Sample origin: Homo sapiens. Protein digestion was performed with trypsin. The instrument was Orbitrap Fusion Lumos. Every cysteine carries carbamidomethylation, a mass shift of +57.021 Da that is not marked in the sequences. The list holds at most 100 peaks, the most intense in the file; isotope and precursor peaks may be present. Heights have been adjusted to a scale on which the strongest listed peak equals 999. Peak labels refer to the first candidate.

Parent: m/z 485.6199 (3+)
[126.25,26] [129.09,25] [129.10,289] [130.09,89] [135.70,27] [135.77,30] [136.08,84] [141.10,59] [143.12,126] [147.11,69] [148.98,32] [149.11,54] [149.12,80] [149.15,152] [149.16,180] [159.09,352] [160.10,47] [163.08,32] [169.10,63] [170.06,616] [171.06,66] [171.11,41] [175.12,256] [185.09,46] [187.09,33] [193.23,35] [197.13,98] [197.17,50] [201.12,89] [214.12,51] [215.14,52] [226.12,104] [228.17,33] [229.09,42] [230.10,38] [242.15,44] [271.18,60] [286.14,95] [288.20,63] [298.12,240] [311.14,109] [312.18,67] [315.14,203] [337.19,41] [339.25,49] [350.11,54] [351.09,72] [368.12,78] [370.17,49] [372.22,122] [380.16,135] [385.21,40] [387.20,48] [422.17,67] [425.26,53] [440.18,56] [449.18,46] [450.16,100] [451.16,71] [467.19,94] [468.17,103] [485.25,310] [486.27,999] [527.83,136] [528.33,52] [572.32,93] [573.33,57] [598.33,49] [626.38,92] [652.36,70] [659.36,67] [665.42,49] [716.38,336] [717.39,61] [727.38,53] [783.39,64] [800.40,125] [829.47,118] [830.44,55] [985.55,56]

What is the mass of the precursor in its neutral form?
Applying (m/z − 1.00728) × 3 yields 1453.838 Da.

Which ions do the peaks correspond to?
y1 175.12
y2 312.18
y3 425.26
y4 572.32
y5 659.36
y6 716.38
y7 829.47
y9 985.55
b6 626.38
y11-H2O++ 598.33
y6 isotope 717.39

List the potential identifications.
LKDLGVLGSFIHR
Est. probability: 99%